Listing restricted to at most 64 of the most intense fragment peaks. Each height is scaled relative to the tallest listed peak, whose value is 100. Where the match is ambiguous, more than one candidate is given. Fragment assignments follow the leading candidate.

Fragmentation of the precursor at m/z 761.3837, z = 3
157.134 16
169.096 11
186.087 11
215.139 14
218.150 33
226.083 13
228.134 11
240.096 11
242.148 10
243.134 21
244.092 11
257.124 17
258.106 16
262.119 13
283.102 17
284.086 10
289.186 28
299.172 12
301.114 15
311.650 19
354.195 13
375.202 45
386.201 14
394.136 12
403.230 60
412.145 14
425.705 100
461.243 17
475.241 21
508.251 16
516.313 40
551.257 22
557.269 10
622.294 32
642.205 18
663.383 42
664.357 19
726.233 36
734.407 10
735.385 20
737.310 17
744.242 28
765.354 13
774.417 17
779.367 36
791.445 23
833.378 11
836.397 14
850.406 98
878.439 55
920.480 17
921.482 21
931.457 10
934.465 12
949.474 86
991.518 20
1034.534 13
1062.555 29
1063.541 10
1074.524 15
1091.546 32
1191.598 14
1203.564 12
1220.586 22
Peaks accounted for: 218.150 = y2; 289.186 = y3; 403.230 = y4; 516.313 = y5; 663.383 = y6; 791.445 = y7; 920.480 = y8; 1034.534 = y9; 1091.546 = y10; 1220.586 = y11; 551.257 = b5; 850.406 = b7; 425.705 = b7++; 949.474 = b8; 475.241 = b8++; 1062.555 = b9; 1191.598 = b10; 386.201 = y4-NH3; 774.417 = y7-NH3; 1074.524 = y10-NH3; 1203.564 = y11-NH3; 833.378 = b7-NH3; 931.457 = b8-H2O; 921.482 = a8; 186.087 = internal-NA; 215.139 = internal-LE-CO; 226.083 = internal-NE-H2O; 228.134 = internal-NI; 240.096 = internal-EQ-H2O; 243.134 = internal-LE; 244.092 = internal-NE; 257.124 = internal-NAA; 258.106 = internal-EQ; 283.102 = internal-EGN-H2O; 299.172 = internal-INA; 301.114 = internal-EGN; 375.202 = internal-FIN
Peptide call: LGEHNIE[Carbamidomethyl]VLEGNEQFINAAK - likely

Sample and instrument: For digestion, trypsin was used. Fragment spectra were generated by HCD and measured on Q Exactive HF.